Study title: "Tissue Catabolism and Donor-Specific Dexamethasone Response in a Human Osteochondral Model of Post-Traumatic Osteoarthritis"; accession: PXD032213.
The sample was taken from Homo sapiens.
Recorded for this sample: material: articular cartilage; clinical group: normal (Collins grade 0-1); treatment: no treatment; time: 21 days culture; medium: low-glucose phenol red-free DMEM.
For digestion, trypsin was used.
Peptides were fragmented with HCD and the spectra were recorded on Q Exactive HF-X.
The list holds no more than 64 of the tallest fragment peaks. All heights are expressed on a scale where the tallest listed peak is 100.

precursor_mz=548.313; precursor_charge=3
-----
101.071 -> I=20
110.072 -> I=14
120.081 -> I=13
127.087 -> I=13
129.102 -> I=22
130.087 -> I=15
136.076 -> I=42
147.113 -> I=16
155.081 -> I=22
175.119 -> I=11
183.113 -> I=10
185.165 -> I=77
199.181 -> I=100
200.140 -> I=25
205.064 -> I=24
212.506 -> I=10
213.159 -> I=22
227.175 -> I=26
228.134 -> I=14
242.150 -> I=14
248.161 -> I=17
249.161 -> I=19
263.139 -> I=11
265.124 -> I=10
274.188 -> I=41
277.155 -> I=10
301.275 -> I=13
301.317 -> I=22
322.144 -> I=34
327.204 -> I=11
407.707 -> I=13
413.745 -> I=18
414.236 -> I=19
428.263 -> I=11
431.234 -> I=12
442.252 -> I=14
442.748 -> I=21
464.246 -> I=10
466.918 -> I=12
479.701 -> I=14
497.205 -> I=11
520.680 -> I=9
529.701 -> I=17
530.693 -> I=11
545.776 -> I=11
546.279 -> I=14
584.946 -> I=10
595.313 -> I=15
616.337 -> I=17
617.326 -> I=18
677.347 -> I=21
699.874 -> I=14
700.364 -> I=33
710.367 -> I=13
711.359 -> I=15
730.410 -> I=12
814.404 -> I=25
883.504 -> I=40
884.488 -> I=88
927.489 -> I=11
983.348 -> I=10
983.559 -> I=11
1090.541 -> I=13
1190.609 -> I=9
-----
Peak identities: 199.181 -> a2, 136.076 -> imm(Y), 700.364 -> y12-NH3^2+, 227.175 -> b2, 814.404 -> y7, 129.102 -> y1-H2O, 677.347 -> y6, 101.071 -> imm(Q), 248.161 -> y2, 147.113 -> y1, 595.313 -> y10^2+, 130.087 -> y1-NH3, 546.279 -> y9^2+ isotope, 110.072 -> imm(H), 699.874 -> y12-H2O^2+, 407.707 -> y7^2+, 927.489 -> y8, 327.204 -> int(QVV), 545.776 -> y9^2+, 464.246 -> y8^2+
Possible identities: {"LLQVVYLHSNN[Deamidated]ITK": "possible", "LLQVVYLHSN[Deamidated]NITK": "possible"}
Protein: Biglycan (BGN, P21810)
Residues: 301-314
Precursor neutral mass: 1641.917 Da